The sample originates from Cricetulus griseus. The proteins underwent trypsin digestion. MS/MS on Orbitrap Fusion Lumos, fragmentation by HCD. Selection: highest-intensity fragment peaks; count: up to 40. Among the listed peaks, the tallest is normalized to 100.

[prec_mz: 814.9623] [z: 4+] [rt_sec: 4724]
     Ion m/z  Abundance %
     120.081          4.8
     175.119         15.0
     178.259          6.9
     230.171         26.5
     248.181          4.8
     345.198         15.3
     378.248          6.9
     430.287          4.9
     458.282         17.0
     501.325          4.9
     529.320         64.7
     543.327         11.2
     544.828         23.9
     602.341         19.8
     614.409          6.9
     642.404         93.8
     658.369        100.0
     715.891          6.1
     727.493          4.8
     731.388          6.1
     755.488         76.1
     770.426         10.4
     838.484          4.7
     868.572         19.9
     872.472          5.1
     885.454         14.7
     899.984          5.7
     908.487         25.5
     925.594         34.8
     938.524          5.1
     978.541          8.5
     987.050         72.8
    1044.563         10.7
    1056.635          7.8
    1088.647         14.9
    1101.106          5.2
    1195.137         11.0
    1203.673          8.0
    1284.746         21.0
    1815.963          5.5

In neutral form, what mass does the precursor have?
3255.820 Da = 4 × (m/z − 1.00728).

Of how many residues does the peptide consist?
Peptide length = 24 residues.

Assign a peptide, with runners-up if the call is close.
{"(tmt)-DLAILLGMLDPAEK(tmt)DDK(tmt)GMPVTAR": "99%"}

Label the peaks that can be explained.
y1 175.119, tag ion 230.171, b1 345.198, a2 430.287, b2 458.282, a3 501.325, b3 529.320, y5 543.327, y8(2+) 544.828, y9(2+) 602.341, a4 614.409, b4 642.404, y14(3+) 658.369, a5 727.493, y7 731.388, b5 755.488, internal PAEK(tmt)D 770.426, y11(2+) 838.484, b6 868.572, internal PAEK(tmt)DD 885.454, b7 925.594, y13(2+) 938.524, y14-NH3(2+) 978.541, y14(2+) 987.050, y15(2+) 1044.563, b8 1056.635, y8 1088.647, y16(2+) 1101.106, y18(2+) 1195.137, y9 1203.673, b10 1284.746

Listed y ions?
y1, y5, y7, y8, y9, y11, y13, y14, y15, y16 and y18.